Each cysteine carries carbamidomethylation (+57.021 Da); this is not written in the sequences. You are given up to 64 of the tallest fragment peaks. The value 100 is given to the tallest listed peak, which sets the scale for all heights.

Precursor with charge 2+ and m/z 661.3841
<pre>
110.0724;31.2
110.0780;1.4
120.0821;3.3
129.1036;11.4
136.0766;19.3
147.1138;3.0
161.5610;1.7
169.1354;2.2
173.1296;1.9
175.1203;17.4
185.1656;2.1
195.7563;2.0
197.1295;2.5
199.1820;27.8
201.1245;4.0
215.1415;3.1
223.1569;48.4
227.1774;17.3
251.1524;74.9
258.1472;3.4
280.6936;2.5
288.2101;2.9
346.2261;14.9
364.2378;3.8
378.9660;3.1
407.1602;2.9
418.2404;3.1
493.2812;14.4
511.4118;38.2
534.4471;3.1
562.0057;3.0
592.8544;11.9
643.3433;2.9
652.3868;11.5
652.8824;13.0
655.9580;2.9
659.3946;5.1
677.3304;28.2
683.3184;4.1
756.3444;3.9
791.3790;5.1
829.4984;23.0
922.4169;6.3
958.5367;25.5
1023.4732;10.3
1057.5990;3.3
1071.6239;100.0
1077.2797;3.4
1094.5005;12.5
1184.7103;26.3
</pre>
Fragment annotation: y1 (175.1203), y3 (418.2404), y5 (659.3946), y7 (829.4984), y8 (958.5367), y9 (1071.6239), y10 (1184.7103), y10 2+ (592.8544), b2 (251.1524), b3 (364.2378), b4 (493.2812), b3-H2O (346.2261), a2 (223.1569), prec-H2O 2+ (652.3868), internal-LL-CO (199.1820), internal-LL (227.1774), immonium H (110.0724), prec-H2O 2+ M+1 (652.8824)
Assignment: HLLEGLLQKDR 99%
Chemical formula: C58H100N18O17
Bond coverage: 7 of 10
Protein: Serine/threonine-protein kinase Sgk1 (SGK1, O00141)
Protein's organism: Homo sapiens
Neutral mass: 1320.754 Da
Order not shown by the fragments: G5-L6, L7-Q8, K9-D10

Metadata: The sample originates from Homo sapiens. The digestion used trypsin. The technique used to fragment the peptides was HCD.